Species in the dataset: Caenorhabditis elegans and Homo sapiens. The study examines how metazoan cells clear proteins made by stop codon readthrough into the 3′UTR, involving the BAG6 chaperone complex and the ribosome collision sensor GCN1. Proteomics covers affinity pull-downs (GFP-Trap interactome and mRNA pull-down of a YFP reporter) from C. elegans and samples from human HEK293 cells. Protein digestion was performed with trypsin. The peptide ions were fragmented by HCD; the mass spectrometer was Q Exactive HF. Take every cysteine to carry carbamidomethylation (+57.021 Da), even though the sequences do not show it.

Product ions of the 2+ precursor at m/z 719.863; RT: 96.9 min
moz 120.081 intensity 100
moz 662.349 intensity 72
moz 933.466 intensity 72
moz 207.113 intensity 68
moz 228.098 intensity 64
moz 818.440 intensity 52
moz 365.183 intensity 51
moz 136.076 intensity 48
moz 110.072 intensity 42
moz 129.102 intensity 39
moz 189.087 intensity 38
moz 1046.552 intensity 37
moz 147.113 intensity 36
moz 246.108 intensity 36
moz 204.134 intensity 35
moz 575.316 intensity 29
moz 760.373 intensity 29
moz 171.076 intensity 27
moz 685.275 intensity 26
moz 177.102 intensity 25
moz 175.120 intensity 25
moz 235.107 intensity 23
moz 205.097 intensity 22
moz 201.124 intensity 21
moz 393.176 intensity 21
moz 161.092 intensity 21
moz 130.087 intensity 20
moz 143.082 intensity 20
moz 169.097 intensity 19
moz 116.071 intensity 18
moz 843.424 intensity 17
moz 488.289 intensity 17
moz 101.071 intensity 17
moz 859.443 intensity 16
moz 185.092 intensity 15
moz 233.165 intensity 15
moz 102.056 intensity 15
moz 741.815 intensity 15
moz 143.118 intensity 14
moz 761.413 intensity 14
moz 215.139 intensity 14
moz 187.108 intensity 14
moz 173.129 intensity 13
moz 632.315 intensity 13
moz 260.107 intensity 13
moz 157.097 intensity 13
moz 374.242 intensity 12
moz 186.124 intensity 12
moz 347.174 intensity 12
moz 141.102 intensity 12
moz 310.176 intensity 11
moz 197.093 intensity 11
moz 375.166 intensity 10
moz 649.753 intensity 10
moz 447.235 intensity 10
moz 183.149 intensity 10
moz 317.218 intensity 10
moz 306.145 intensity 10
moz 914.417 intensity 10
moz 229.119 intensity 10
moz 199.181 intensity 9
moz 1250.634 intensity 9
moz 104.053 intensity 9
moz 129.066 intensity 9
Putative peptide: STGFLDGVSSGGGIGK [0.99]
Modifications: none
Share of listed intensity explained: 61%
Bonds covered: 13 of 15
Species: Caenorhabditis elegans
Neutral mass: 1437.711 Da
Peak assignments:
147.113: y(1)
204.134: y(2)
317.218: y(3)
374.242: y(4)
488.289: y(6)
575.316: y(7)
662.349: y(8)
761.413: y(9)
818.440: y(10)
933.466: y(11)
1046.552: y(12)
1250.634: y(14)
189.087: b(2)
246.108: b(3)
393.176: b(4)
129.102: y(1)-H2O
130.087: y(1)-NH3
186.124: y(2)-H2O
187.108: y(2)-NH3
171.076: b(2)-H2O
228.098: b(3)-H2O
375.166: b(4)-H2O
161.092: a(2)
365.183: a(4)
157.097: internal GV
177.102: internal GF-CO
201.124: internal LD-CO
205.097: internal GF
229.119: internal LD
306.145: internal TGF
120.081: immonium F